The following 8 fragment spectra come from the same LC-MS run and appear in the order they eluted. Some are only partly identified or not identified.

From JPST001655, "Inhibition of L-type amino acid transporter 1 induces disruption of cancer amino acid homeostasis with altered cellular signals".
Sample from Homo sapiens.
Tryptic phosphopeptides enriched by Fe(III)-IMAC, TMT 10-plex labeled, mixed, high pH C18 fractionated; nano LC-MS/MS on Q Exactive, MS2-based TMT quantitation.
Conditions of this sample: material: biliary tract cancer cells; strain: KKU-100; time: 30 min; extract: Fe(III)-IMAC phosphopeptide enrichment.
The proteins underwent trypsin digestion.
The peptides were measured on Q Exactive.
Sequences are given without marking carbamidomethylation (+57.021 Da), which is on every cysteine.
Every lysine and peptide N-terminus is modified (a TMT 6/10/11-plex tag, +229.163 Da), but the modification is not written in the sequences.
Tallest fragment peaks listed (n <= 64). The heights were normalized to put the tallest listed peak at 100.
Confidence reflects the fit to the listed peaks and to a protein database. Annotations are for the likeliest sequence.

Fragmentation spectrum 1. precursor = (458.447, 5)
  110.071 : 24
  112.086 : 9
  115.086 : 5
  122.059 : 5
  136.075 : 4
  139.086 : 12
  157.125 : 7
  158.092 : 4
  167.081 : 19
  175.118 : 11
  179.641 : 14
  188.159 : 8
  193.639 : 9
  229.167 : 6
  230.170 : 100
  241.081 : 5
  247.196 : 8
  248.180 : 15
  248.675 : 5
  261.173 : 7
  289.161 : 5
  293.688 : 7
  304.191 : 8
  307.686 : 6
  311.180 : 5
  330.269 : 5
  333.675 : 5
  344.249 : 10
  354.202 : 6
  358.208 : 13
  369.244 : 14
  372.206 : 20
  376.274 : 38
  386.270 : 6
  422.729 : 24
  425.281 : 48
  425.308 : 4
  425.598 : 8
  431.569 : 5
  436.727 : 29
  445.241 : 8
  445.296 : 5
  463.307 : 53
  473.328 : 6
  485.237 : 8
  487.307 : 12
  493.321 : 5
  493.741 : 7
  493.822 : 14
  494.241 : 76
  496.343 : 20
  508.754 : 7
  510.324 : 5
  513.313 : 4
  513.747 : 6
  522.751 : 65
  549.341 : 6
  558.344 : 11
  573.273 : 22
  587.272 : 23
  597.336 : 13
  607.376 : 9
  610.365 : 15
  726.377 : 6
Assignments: y1 +K = 376.274, y2 +S = 463.307, y5++ +KS[Dehydrated]P = 493.822, y6++ +E = 558.344, b1 +R = 386.270, b1++ = 193.639, b3++ +PM = 307.686, b4++ +E = 372.206, b5++ +E = 436.727, b6++ +D = 494.241, b7++ +G = 522.751, b8++ +E = 587.272, y2-H2O = 445.296, y6-H2O++ = 549.341, b3-NH3 = 597.336, b4-NH3 = 726.377, b6-H2O++ = 485.237, b7-H2O++ = 513.747, int(S[Dehydrated]P-CO) = 139.086, int(S[Dehydrated]P) = 167.081, int(EK) = 487.307, imm. R-NH3 = 112.086, intact tag = 230.170
Rank 1: RPMEEDGEEKS[Dehydrated]PSK
Est. probability: 65%
Not ruled out: RPMEEDGEEKSPS[Dehydrated]K, 25%
The doubt is over which residue is modified.
Taxon: Homo sapiens

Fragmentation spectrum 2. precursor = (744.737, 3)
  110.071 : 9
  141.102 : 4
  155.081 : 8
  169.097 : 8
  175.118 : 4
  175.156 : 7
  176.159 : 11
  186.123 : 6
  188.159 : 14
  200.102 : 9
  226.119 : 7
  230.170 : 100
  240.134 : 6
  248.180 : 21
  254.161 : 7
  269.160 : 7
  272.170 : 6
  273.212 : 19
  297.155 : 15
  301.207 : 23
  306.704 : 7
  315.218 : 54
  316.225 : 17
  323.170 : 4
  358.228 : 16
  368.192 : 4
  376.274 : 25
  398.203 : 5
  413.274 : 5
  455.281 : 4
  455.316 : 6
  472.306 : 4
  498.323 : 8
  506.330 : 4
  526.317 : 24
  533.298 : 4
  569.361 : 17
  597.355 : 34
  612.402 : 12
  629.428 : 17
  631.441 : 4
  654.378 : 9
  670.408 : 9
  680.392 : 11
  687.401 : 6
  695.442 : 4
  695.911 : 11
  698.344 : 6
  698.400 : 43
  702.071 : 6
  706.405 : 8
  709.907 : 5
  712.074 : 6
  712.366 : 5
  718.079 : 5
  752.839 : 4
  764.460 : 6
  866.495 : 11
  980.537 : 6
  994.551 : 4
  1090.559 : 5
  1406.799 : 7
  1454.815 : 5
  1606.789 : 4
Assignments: y1 +K = 376.274, y3 +PR = 629.428, y3++ = 315.218, b1 +A = 301.207, b2 +G = 358.228, b3 +P = 455.281, b4 +A = 526.317, b5 +A = 597.355, b6 +T = 698.400, b8 +PA = 866.495, b9 +Q = 994.551, y3-NH3 = 612.402, y3-NH3++ = 306.704, b6-H2O = 680.392, a1 = 273.212, a4 = 498.323, a5 = 569.361, a6 = 670.408, parent-H3PO4+++ = 712.074, int(PA-CO) = 141.102, int(GP) = 155.081, int(PA) = 169.097, int(AQ) = 200.102, int(GPA) = 226.119, int(PAA) = 240.134, int(PR) = 254.161, int(PAQ) = 297.155, int(PAQA) = 368.192, int(TPAQ) = 398.203, intact tag = 230.170
Rank 1: AGPAATPAQAQAAST[Phospho]PRK
Est. probability: 90%
Not ruled out: AGPAATPAQAQAAS[Phospho]TPRK, 5%
The doubt is over which residue is modified.
PTMs: phosphorylation on T15
Taxon: Homo sapiens
Specificity: one end was not made by the enzyme

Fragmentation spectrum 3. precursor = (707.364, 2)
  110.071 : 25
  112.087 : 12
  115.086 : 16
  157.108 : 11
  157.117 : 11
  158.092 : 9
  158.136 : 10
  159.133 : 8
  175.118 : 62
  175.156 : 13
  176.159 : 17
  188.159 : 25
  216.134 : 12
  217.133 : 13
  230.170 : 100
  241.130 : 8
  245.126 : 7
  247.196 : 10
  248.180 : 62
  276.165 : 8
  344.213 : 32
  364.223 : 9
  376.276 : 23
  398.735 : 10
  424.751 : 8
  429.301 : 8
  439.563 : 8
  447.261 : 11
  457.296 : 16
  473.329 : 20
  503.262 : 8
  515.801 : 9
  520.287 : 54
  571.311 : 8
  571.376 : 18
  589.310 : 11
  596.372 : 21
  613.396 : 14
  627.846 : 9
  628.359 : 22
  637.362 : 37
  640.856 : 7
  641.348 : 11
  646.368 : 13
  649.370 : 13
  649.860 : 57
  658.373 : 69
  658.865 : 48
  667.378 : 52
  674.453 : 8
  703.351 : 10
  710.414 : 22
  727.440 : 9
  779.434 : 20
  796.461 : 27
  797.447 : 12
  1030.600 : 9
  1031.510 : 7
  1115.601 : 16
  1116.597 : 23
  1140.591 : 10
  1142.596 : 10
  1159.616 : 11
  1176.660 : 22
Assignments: y1 +R = 175.118, y2 +T = 276.165, y4 +PF = 520.287, b1 +N = 344.213, b2 +I = 457.296, b3 +R = 613.396, b4 +N = 727.440, b4++ = 364.223, y1-H2O = 157.108, y1-NH3 = 158.092, y4-NH3 = 503.262, y5-H3PO4 = 589.310, y6-H3PO4 = 703.351, b3-NH3 = 596.372, b4-NH3 = 710.414, b5-H3PO4 = 796.461, b5-H3PO4++ = 398.735, b6-H3PO4++ = 447.261, a2 = 429.301, parent-H3PO4++ = 658.373, imm. R-NH3 = 112.087, intact tag = 230.170
Rank 1: NIRNS[Phospho]PFTR
Est. probability: 99%
PTMs: phosphorylation on S5
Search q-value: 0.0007
Taxon: Homo sapiens
Specificity: one end was not made by the enzyme

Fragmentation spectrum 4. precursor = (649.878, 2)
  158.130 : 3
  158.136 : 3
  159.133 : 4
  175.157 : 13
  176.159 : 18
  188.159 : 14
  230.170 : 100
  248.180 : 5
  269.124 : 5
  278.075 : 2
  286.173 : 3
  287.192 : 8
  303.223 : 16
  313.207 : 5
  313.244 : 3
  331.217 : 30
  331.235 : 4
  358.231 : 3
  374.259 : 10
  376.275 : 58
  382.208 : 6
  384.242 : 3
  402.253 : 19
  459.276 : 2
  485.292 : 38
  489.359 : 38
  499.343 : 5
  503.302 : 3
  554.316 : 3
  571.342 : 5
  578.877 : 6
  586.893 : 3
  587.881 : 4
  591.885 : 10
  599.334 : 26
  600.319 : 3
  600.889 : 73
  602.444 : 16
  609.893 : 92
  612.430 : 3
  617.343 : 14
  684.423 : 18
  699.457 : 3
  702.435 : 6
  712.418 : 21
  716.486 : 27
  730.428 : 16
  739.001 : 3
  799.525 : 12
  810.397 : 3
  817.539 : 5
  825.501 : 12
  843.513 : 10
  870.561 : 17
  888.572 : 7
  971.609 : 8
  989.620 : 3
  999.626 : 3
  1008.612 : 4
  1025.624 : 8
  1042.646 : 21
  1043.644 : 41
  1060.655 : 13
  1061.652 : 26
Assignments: y1 +K = 376.275, y2 +I = 489.359, y3 +I = 602.444, y4 +N = 716.486, b1 +T = 331.217, b2 +A = 402.253, b5 +T[Phospho]NI = 810.397, y4-NH3 = 699.457, y5-H3PO4 = 799.525, y6-H3PO4 = 870.561, b2-H2O = 384.242, b3-H3PO4 = 485.292, b4-H3PO4 = 599.334, b5-H3PO4 = 712.418, b6-H3PO4 = 825.501, a1 = 303.223, a2 = 374.259, parent-H3PO4++ = 600.889, intact tag = 230.170
Rank 1: TAT[Phospho]NIIK
Est. probability: 90%
Not ruled out: TAT[Phospho]NLLK, 10%
Leucine and isoleucine cannot be told apart here.
PTMs: phosphorylation on T3
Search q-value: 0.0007

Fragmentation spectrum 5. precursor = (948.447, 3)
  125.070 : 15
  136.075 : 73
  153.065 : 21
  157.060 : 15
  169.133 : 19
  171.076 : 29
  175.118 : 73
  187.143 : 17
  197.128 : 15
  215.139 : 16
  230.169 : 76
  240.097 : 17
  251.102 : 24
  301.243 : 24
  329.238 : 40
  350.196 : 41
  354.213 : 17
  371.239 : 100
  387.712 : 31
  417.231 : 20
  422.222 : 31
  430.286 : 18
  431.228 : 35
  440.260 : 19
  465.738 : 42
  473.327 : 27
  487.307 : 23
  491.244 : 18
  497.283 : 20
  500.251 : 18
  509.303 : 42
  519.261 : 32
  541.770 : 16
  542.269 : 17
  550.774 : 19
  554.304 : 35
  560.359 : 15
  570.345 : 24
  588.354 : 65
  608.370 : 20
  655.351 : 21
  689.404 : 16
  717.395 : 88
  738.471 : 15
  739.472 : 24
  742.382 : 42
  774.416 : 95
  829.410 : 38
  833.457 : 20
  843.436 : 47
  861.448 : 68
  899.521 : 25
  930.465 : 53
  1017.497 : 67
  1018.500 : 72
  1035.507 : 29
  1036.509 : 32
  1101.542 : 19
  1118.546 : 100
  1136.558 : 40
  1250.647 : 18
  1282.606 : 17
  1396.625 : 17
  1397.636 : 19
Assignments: y1 +R = 175.118, y3 +PV = 371.239, b1 +V = 329.238, b2 +T = 430.286, b3 +G = 487.307, b4 +T = 588.354, b5 +E = 717.395, b6 +G = 774.416, b7 +S = 861.448, b9 +SS = 1035.507, b10 +T = 1136.558, y3-NH3 = 354.213, y4-H3PO4 = 440.260, y5-H3PO4 = 497.283, y6-H3PO4 = 554.304, y7-H3PO4 = 655.351, y8-H3PO4 = 742.382, y9-H3PO4 = 829.410, y10-H3PO4++ = 465.738, y14-H3PO4 = 1396.625, b4-H2O = 570.345, b7-H2O = 843.436, b8-H2O = 930.465, b9-H2O = 1017.497, b10-H2O = 1118.546, a1 = 301.243, a4 = 560.359, a5 = 689.404, a7 = 833.457, int(PV-CO) = 169.133, int(TL-CO) = 187.143, int(PV) = 197.128, int(TL) = 215.139, imm. Y = 136.075, intact tag = 230.169, b9-H2O isotope = 1018.500, b9 isotope = 1036.509, y14-H3PO4 isotope = 1397.636
Rank 1: VTGTEGSSSTLVDYTSTSSTGGS[Phospho]PVR at M+1
Est. probability: 99%
PTMs: phosphorylation on S23
Taxon: Homo sapiens

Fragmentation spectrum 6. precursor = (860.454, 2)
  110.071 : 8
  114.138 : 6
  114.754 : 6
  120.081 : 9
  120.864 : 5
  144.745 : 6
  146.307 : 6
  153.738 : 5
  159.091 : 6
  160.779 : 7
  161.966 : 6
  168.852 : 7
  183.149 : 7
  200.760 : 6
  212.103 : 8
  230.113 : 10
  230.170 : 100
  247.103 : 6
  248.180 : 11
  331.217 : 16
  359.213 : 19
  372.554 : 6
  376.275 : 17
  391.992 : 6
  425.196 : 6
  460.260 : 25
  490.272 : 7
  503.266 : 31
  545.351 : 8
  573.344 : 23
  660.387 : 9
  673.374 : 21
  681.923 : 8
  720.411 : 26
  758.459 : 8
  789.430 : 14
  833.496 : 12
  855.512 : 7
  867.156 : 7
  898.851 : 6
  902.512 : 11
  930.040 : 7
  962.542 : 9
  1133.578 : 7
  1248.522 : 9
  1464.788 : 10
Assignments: y1 +K = 376.275, b1 +E = 359.213, b2 +T = 460.260, b3 +L = 573.344, b4 +F = 720.411, b5 +L = 833.496, b6 +E = 962.542, y4-H3PO4 = 660.387, y5-H3PO4 = 789.430, y6-H3PO4 = 902.512, a1 = 331.217, a3 = 545.351, imm. F = 120.081, intact tag = 230.170
Rank 1: ETLFLES[Phospho]TNK
Est. probability: 65%
Not ruled out: ETLFLEST[Phospho]NK, 35%
The doubt is over which residue is modified.

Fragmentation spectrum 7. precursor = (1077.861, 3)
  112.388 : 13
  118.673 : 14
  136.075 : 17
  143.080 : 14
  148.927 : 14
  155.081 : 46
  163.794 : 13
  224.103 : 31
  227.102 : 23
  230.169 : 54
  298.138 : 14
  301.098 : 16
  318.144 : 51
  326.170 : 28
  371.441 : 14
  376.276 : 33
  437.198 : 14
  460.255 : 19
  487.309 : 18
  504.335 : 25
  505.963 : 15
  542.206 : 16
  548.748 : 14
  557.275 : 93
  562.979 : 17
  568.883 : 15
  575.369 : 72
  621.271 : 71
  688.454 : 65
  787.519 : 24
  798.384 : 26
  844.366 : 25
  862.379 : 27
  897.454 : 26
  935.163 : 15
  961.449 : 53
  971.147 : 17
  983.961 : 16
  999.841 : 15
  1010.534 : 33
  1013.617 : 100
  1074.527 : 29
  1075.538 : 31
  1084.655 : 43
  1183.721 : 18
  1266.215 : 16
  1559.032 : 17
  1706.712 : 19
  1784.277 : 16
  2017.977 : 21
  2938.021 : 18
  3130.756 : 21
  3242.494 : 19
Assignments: y1 +K = 376.276, y2 +Q = 504.335, y3 +A = 575.369, y4 +L = 688.454, y5 +V = 787.519, y7 +PE = 1013.617, y8 +A = 1084.655, y9 +V = 1183.721, b3 +M[Oxidation]ED = 621.271, b6 +PGS = 862.379, b7 +V = 961.449, b8 +L = 1074.527, y2-NH3 = 487.309, b3-CH4SO = 557.275, b6-CH4SO = 798.384, b6-H2O = 844.366, b7-CH4SO = 897.454, b8-CH4SO = 1010.534, int(PG) = 155.081, int(PE) = 227.102, int(APE) = 298.138, int(PGY) = 318.144, int(PEV) = 326.170, imm. Y = 136.075, intact tag = 230.169, b8 isotope = 1075.538
Rank 1: M[Oxidation]EDPGSVLSTACGT[Phospho]PGYVAPEVLAQK
Est. probability: 35%
Not ruled out: M[Oxidation]EDPGSVLS[Phospho]TACGTPGYVAPEVLAQK, 30%; M[Oxidation]EDPGSVLST[Phospho]ACGTPGYVAPEVLAQK, 20%
The doubt is over which residue is modified.
Taxon: Homo sapiens

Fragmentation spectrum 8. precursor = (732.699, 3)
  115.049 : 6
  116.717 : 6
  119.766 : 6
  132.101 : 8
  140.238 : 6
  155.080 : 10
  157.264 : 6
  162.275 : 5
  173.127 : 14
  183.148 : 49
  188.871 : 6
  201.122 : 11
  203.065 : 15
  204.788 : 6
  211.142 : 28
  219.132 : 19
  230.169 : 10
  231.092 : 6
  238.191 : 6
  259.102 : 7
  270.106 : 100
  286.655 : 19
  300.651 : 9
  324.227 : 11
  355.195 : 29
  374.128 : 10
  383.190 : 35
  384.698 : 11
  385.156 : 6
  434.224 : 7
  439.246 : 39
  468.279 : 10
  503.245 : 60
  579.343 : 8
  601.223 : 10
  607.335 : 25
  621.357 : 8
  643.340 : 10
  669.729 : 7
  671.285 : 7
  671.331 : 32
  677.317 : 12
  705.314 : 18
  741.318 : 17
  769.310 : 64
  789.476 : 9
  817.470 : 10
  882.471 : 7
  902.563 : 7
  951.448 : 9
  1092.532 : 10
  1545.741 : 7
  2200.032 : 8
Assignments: y9++ = 621.357, y6-NH3 = 817.470, intact tag = 230.169
Rank 1: ES[Phospho]QNGEHRNRGASSK at M+1
Est. probability: 30%